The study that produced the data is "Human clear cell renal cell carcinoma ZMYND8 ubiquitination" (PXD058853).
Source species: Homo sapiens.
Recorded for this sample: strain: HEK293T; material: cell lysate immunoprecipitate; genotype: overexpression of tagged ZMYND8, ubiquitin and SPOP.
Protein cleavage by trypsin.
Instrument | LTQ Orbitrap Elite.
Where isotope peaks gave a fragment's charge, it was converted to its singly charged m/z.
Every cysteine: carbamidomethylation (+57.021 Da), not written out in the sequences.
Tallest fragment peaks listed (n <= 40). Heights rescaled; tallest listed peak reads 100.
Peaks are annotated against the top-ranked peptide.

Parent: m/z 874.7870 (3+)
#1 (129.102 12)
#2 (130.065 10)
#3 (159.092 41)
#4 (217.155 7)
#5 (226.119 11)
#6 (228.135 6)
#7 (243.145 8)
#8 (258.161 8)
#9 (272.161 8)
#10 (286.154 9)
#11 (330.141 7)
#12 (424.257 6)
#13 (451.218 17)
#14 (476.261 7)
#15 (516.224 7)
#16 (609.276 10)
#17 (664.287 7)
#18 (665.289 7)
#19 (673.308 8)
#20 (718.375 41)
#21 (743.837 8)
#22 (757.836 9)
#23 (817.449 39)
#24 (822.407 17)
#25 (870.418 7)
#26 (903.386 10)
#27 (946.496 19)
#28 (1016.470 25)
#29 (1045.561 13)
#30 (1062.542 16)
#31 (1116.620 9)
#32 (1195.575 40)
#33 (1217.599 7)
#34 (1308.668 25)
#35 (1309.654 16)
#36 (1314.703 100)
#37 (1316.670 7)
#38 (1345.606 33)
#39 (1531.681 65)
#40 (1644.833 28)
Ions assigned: 817.45 is y7 | 946.50 is y8 +E | 1045.56 is y9 +V | 1314.70 is y12 +PTA | 243.15 is b2 +NK | 476.26 is b8++ | 1195.58 is b10 +ED | 1308.67 is b11 +L | 129.10 is y1-H2O | 226.12 is b2-NH3 | 1062.54 is b9-H2O | 272.16 is TAV internal
Shortlist:
1. NKPQQNLQEDLPTAVEPLMEVTK [0.90]
Mass error: +0.8 ppm
Cleavages seen: 7 of 22
From protein: PHD finger protein 3 (PHF3, Q92576)
Protein positions: 1411-1433
Observed mass: 2621.339 Da
Residues the ladder does not order: N1-K2, P3-Q8, E9-D10, P12-A14, P17-K23